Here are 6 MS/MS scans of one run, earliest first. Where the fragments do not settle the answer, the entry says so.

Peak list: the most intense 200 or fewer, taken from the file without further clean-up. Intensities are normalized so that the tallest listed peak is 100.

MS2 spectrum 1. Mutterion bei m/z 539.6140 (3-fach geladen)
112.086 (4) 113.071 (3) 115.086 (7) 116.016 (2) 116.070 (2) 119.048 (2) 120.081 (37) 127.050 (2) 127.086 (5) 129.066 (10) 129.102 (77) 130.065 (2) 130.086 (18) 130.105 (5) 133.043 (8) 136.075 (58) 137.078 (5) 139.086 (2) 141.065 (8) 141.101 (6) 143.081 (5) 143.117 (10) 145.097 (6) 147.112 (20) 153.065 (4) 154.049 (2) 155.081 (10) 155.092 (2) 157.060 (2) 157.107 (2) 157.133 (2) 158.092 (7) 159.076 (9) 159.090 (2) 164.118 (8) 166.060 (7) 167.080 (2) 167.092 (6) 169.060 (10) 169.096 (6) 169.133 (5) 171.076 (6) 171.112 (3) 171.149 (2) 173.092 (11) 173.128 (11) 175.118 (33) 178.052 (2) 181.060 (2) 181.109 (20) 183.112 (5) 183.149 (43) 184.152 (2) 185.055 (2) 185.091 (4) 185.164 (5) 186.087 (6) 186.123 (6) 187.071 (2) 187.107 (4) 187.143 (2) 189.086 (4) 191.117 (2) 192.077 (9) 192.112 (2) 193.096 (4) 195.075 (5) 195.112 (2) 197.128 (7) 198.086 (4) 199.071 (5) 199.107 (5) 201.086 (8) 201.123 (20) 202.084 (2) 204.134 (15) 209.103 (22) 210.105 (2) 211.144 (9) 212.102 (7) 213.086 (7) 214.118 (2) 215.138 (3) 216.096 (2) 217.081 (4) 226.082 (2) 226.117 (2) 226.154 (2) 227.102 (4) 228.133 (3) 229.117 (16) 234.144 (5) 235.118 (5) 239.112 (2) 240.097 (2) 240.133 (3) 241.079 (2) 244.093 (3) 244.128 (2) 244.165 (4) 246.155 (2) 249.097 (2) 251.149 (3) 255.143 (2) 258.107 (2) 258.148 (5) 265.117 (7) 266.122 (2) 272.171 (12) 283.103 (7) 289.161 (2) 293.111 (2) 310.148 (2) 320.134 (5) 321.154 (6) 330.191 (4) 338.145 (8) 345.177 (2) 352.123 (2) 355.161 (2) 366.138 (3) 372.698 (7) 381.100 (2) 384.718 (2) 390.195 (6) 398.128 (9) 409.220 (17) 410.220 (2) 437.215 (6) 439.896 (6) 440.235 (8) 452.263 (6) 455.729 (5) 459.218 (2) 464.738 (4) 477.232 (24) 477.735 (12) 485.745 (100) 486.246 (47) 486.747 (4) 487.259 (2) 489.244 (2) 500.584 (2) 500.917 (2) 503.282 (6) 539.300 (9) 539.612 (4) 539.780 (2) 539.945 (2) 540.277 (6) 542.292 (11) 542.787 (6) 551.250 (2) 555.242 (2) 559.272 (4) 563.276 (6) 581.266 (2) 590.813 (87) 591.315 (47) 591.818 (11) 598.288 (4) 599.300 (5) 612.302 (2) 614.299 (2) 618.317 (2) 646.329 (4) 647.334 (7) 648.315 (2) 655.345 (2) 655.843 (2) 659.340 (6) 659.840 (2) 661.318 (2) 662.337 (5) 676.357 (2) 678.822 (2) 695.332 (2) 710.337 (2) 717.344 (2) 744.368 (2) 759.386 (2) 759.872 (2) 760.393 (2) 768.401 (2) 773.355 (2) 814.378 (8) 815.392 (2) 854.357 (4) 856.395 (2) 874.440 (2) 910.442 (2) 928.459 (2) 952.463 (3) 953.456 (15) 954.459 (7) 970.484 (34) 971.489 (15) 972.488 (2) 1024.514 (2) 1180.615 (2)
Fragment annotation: 112.086 -> imm R-NH3 | 136.075 -> imm Y | 137.078 -> imm Y isotope | 157.107 -> y_1-H2O | 158.092 -> y_1-NH3 | 175.118 -> y_1 | 201.123 -> a_2 | 229.117 -> b_2 | 255.143 -> y_2-NH3 | 272.171 -> y_2 | 320.134 -> internal EAH-H2O | 338.145 -> internal EAH | 372.698 -> y_5²⁺ | 409.220 -> a_4 | 410.220 -> a_4 isotope | 437.215 -> b_4 | 439.896 -> y_10³⁺ | 477.232 -> y_7-NH3²⁺ | 477.735 -> y_7-NH3²⁺ isotope | 485.745 -> y_7²⁺ | 486.246 -> y_7²⁺ isotope | 486.747 -> y_7²⁺ 2nd isotope | 539.612 -> parent³⁺ | 539.945 -> parent³⁺ isotope | 542.292 -> y_8²⁺ | 590.813 -> y_9²⁺ | 591.315 -> y_9²⁺ isotope | 591.818 -> y_9²⁺ 2nd isotope | 659.340 -> y_10²⁺ | 659.840 -> y_10²⁺ isotope | 759.386 -> y_12²⁺ | 856.395 -> y_6-NH3 | 953.456 -> y_7-NH3 | 954.459 -> y_7-NH3 isotope | 970.484 -> y_7 | 971.489 -> y_7 isotope | 972.488 -> y_7 2nd isotope | 1180.615 -> y_9
Call: VEAHPIPEH[Oxidation]YRPR
Certainty: 0.70
Alternatives: none in contention

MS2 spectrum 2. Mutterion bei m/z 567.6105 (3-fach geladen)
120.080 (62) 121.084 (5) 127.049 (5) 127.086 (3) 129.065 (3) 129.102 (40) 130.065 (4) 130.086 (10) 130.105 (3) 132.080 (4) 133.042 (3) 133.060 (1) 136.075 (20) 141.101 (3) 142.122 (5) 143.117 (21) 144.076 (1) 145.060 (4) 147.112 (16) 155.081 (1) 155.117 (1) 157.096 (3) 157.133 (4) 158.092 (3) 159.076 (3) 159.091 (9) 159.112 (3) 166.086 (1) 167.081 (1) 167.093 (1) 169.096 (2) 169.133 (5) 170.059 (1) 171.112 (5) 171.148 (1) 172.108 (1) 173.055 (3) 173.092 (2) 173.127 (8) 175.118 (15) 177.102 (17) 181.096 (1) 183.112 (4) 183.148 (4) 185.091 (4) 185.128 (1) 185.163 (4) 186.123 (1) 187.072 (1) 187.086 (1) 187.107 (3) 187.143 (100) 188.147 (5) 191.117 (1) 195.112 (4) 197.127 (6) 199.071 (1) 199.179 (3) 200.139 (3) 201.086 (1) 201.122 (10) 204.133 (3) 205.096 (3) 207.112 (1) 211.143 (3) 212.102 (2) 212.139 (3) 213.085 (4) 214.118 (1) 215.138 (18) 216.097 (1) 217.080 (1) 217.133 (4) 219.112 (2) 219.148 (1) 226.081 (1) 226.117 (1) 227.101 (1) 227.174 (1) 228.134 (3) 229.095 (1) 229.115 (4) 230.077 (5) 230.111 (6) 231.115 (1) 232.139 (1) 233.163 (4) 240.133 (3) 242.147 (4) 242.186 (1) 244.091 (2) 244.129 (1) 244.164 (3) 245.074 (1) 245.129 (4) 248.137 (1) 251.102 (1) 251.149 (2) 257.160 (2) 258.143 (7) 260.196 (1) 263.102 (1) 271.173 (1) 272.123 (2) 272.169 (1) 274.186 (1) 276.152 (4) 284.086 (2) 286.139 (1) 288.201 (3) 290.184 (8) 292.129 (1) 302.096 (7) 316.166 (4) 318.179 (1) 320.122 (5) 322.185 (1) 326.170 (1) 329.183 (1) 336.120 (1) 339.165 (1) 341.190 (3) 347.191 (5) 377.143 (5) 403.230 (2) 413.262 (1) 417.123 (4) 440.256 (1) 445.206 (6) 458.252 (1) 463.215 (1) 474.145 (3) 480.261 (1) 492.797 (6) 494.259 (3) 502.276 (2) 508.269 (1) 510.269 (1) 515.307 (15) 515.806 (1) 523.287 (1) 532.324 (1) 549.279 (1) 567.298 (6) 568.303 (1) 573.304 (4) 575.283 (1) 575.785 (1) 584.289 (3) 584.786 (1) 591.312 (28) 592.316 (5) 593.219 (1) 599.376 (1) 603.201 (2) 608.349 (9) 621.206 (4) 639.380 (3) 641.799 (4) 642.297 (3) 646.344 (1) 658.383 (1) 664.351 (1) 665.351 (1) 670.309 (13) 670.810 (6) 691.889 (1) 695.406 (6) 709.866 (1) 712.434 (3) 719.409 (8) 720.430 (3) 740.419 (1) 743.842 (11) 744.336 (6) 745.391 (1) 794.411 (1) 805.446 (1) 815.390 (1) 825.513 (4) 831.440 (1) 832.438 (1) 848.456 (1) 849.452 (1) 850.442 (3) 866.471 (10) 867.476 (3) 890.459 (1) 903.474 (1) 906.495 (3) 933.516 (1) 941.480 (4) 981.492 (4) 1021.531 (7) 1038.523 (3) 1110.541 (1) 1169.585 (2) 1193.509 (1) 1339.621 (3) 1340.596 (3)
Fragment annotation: 120.080 -> imm F | 121.084 -> imm F isotope | 129.102 -> y_1-H2O | 130.086 -> y_1-NH3 | 130.105 -> y_1-H2O isotope | 145.060 -> internal GD-CO | 147.112 -> y_1 | 173.055 -> internal GD | 173.092 -> internal AE-CO | 177.102 -> internal FG-CO | 187.143 -> a_2 | 188.147 -> a_2 isotope | 191.117 -> internal FA-CO | 197.127 -> b_2-H2O | 201.086 -> internal AE | 205.096 -> internal FG | 215.138 -> b_2 | 217.133 -> internal PF-CO | 219.112 -> internal FA | 245.129 -> internal PF | 258.143 -> y_2-H2O | 263.102 -> internal DF | 276.152 -> y_2 | 284.086 -> internal DE[Carbamidomethyl]-H2O | 302.096 -> internal DE[Carbamidomethyl] | 316.166 -> internal PFA | 318.179 -> internal LFG | 320.122 -> internal FGD | 329.183 -> y_3-H2O | 347.191 -> y_3 | 417.123 -> internal DE[Carbamidomethyl]D | 445.206 -> internal PFAE | 474.145 -> internal GDE[Carbamidomethyl]D | 494.259 -> y_4 | 573.304 -> y_5-H2O | 575.283 -> y_9-H2O²⁺ | 575.785 -> y_9-H2O²⁺ isotope | 584.289 -> y_9²⁺ | 584.786 -> y_9²⁺ isotope | 591.312 -> y_5 | 592.316 -> y_5 isotope | 641.799 -> y_10²⁺ | 642.297 -> y_10²⁺ isotope | 670.309 -> y_11²⁺ | 670.810 -> y_11²⁺ isotope | 719.409 -> y_6 | 743.842 -> y_12²⁺ | 848.456 -> y_7-H2O | 849.452 -> y_7-H2O isotope | 866.471 -> y_7 | 867.476 -> y_7 isotope | 981.492 -> y_8 | 1339.621 -> y_11
Call: TLFGDE[Carbamidomethyl]DFKPFAEK
Certainty: 0.35
Alternatives: TLFGDED[Carbamidomethyl]FKPFAEK (confidence 0.30); TLFGD[Carbamidomethyl]EDFKPFAEK (confidence 0.10)

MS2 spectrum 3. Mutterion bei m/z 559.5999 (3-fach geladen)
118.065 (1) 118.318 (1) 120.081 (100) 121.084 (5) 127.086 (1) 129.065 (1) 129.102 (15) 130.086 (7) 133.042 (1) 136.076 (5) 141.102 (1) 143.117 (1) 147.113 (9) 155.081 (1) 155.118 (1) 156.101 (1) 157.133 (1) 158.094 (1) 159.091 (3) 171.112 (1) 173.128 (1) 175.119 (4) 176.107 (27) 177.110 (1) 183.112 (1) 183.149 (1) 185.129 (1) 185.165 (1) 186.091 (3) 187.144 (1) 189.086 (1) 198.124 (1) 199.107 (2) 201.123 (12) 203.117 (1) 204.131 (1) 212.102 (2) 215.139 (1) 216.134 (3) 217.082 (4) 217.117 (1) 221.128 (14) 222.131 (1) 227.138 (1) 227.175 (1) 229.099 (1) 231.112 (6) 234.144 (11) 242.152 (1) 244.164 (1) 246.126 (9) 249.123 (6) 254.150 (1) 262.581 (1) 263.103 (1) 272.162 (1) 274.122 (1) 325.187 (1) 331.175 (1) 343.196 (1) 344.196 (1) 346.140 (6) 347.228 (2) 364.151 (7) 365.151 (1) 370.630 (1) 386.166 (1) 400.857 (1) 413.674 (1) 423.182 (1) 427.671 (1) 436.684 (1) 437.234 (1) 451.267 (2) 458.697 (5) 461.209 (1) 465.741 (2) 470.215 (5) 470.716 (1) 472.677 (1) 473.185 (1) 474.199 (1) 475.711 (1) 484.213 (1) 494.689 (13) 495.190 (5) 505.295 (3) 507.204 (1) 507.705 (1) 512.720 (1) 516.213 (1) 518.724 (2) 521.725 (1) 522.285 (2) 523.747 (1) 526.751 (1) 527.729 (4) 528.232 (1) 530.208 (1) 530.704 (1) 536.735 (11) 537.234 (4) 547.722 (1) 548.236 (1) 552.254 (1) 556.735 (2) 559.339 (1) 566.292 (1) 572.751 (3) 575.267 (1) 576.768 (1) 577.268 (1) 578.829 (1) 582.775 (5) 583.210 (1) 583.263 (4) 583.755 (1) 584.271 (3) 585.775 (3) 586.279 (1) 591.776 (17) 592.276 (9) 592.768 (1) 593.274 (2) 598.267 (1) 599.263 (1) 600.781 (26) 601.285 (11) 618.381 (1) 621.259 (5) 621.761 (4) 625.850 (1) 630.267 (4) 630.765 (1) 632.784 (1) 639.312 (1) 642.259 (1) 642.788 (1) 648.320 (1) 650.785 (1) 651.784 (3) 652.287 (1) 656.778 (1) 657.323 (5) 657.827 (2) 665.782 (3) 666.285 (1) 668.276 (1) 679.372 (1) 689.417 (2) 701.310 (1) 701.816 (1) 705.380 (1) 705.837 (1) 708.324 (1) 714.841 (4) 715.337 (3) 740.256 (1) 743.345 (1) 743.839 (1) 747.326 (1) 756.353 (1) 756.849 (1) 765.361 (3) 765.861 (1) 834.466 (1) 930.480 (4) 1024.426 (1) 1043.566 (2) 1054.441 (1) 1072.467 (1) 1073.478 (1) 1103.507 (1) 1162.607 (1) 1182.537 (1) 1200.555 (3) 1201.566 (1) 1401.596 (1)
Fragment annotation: 120.081 -> imm F | 121.084 -> imm F isotope | 127.086 -> internal PG-CO | 129.102 -> y_1-H2O | 130.086 -> y_1-NH3 | 147.113 -> y_1 | 155.081 -> internal PG | 157.133 -> internal AL-CO | 185.129 -> internal AL | 189.086 -> internal TD-CO | 201.123 -> y_4-NH3²⁺ | 212.102 -> internal PGG | 216.134 -> y_2-H2O | 217.082 -> internal TD | 217.117 -> y_2-NH3 | 221.128 -> a_2 | 222.131 -> a_2 isotope | 231.112 -> b_2-H2O | 234.144 -> y_2 | 249.123 -> b_2 | 254.150 -> internal ALS-H2O | 272.162 -> internal ALS | 325.187 -> internal IPGG | 343.196 -> internal ALSA | 346.140 -> b_3-H2O | 347.228 -> y_3 | 364.151 -> b_3 | 365.151 -> b_3 isotope | 505.295 -> y_5 | 523.747 -> y_10²⁺ | 552.254 -> y_11²⁺ | 591.776 -> y_12-H2O²⁺ | 592.276 -> y_12-H2O²⁺ isotope | 600.781 -> y_12²⁺ | 601.285 -> y_12²⁺ isotope | 618.381 -> y_6 | 648.320 -> y_13-H2O²⁺ | 657.323 -> y_13²⁺ | 657.827 -> y_13²⁺ isotope | 689.417 -> y_7 | 705.837 -> y_14-H2O²⁺ | 714.841 -> y_14²⁺ | 715.337 -> y_14²⁺ isotope | 756.353 -> y_15-H2O²⁺ | 756.849 -> y_15-H2O²⁺ isotope | 765.361 -> y_15²⁺ | 765.861 -> y_15²⁺ isotope | 1103.507 -> y_11 | 1182.537 -> y_12-H2O | 1200.555 -> y_12 | 1201.566 -> y_12 isotope
Call: FTDIPGGFDALSAISK, carrying a calcium ion in place of two protons (+37.947 Da) at an undetermined site
Certainty: 0.90
Alternatives: none in contention
Organism: Phaeodactylum tricornutum

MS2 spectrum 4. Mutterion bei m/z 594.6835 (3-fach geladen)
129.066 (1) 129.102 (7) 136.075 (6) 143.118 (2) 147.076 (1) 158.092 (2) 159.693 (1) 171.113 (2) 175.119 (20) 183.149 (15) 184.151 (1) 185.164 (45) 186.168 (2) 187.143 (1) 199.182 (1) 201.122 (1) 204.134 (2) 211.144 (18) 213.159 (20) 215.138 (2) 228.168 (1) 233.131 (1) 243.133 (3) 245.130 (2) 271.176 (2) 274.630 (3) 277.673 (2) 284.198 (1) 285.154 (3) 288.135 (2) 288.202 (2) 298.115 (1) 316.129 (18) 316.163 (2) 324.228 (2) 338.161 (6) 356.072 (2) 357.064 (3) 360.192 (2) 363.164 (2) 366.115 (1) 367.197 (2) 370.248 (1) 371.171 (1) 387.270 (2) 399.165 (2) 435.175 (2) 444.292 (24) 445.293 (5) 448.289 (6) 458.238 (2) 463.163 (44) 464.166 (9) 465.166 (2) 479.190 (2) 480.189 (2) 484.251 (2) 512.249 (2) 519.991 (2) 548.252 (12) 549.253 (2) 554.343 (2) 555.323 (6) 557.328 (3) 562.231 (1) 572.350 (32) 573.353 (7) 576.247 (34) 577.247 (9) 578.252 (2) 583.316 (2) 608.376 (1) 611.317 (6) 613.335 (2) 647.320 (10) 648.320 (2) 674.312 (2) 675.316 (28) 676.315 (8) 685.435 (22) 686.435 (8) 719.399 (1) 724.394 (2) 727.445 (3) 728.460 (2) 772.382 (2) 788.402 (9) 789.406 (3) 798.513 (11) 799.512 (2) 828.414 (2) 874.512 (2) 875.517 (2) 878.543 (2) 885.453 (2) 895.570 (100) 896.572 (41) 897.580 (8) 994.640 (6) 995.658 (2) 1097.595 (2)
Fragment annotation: 158.092 -> y_1-NH3 | 175.119 -> y_1 | 183.149 -> internal PL-CO | 184.151 -> internal PL-CO isotope | 185.164 -> a_2 | 186.168 -> a_2 isotope | 211.144 -> internal PL | 213.159 -> b_2 | 271.176 -> y_2-NH3 | 285.154 -> internal QGV | 288.135 -> internal PW[Dioxidation]-CO | 288.202 -> y_2 | 316.129 -> internal PW[Dioxidation] | 324.228 -> internal PLI | 360.192 -> internal M[Oxidation]IV | 370.248 -> y_3-NH3 | 387.270 -> y_3 | 444.292 -> y_4 | 445.293 -> y_4 isotope | 448.289 -> y_8²⁺ | 463.163 -> internal PW[Dioxidation]M[Oxidation] | 464.166 -> internal PW[Dioxidation]M[Oxidation] isotope | 465.166 -> internal PW[Dioxidation]M[Oxidation] 2nd isotope | 555.323 -> y_5-NH3 | 562.231 -> internal VPW[Dioxidation]M[Oxidation] | 572.350 -> y_5 | 573.353 -> parent-CH4SO³⁺ | 576.247 -> internal PW[Dioxidation]M[Oxidation]I | 577.247 -> internal PW[Dioxidation]M[Oxidation]I isotope | 578.252 -> internal PW[Dioxidation]M[Oxidation]I 2nd isotope | 608.376 -> internal PLIQGV | 611.317 -> b_5-CH4SO | 647.320 -> a_5 | 648.320 -> a_5 isotope | 675.316 -> b_5 | 676.315 -> b_5 isotope | 685.435 -> y_6 | 686.435 -> y_6 isotope | 788.402 -> b_6 | 789.406 -> b_6 isotope | 798.513 -> y_7 | 799.512 -> y_7 isotope | 878.543 -> y_8-NH3 | 895.570 -> y_8 | 896.572 -> y_8 isotope | 897.580 -> y_8 2nd isotope | 994.640 -> y_9 | 1097.595 -> b_9
Call: IVPW[Dioxidation]M[Oxidation]IVPLIQGVLR
Certainty: 0.85
Alternatives: none in contention
Precursor mass error: +0.7 ppm
Organism: Phaeodactylum tricornutum
Order not shown by the fragments: I1-V2, P3-M5

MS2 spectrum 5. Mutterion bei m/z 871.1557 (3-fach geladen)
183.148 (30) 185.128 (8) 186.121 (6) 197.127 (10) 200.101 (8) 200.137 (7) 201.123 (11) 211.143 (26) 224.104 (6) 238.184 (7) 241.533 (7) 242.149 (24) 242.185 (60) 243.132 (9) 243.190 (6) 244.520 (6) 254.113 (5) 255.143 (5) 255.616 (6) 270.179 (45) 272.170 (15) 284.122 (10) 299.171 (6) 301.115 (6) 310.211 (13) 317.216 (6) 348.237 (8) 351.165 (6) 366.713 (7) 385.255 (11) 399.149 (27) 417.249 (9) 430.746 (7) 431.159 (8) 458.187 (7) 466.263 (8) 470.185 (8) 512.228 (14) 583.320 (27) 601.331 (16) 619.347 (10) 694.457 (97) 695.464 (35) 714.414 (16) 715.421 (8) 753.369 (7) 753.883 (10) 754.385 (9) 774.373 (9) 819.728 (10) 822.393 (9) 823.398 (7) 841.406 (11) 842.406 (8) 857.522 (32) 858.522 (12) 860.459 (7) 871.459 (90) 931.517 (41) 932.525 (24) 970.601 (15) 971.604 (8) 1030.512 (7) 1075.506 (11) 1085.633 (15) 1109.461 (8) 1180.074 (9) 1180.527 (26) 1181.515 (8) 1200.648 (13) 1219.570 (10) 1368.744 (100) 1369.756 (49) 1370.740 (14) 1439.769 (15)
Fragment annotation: 183.148 -> internal LP-CO | 185.128 -> internal AL | 197.127 -> internal PV | 200.101 -> internal QA | 211.143 -> internal LP | 242.149 -> internal LQ | 242.185 -> a_2 | 243.190 -> a_2 isotope | 255.143 -> y_2-NH3 | 270.179 -> b_2 | 272.170 -> y_2 | 284.122 -> internal PAD | 310.211 -> internal PVL | 385.255 -> y_3 | 399.149 -> internal PADD | 417.249 -> b_3 | 601.331 -> b_5-H2O | 619.347 -> b_5 | 694.457 -> y_6 | 695.464 -> y_6 isotope | 714.414 -> b_6-H2O | 715.421 -> b_6-H2O isotope | 857.522 -> y_7 | 858.522 -> y_7 isotope | 931.517 -> b_8 | 932.525 -> b_8 isotope | 970.601 -> y_8 | 971.604 -> y_8 isotope | 1085.633 -> y_9 | 1200.648 -> y_10 | 1368.744 -> y_12 | 1369.756 -> y_12 isotope | 1439.769 -> y_13
Call: [Carbamidomethyl]-VLFTTLQALQAPADDLYPVLLPR
Certainty: 0.70
Alternatives: none in contention

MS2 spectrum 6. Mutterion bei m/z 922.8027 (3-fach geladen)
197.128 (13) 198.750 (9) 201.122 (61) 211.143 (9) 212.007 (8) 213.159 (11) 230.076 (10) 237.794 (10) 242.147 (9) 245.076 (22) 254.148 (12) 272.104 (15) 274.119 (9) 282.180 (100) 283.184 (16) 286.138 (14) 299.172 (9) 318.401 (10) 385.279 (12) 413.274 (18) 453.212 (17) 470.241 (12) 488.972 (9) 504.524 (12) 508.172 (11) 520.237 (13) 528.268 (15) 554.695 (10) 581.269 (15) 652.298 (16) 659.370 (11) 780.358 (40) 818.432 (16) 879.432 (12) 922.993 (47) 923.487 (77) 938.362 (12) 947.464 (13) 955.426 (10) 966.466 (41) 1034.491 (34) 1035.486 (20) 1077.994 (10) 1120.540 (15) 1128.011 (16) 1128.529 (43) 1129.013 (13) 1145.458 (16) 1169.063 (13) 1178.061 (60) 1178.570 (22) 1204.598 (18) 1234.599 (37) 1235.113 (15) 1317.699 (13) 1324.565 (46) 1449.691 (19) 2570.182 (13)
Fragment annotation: 201.122 -> b_2 | 282.180 -> b_3-H2O | 283.184 -> b_3-H2O isotope | 286.138 -> internal DIG | 385.279 -> a_4 | 413.274 -> b_4 | 818.432 -> y_7 | 879.432 -> y_16-H2O²⁺ | 947.464 -> y_8 | 1034.491 -> y_9 | 1035.486 -> y_9 isotope | 1120.540 -> b_10 | 1128.011 -> y_20²⁺ | 1169.063 -> y_21-NH3²⁺ | 1204.598 -> y_11 | 1317.699 -> y_12 | 1449.691 -> b_13
Call: VTVLVNDVEELTDIGLSEATQELEK and a sodium ion in place of a proton (+21.982 Da), position not fixed by the fragments
Certainty: 0.40
Alternatives: none in contention

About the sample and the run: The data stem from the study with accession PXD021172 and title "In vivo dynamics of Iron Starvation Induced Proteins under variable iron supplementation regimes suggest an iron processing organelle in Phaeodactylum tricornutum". The material is from Phaeodactylum tricornutum. The sample: material: cells. Proteolytic enzyme: trypsin. The data come from Q Exactive Plus.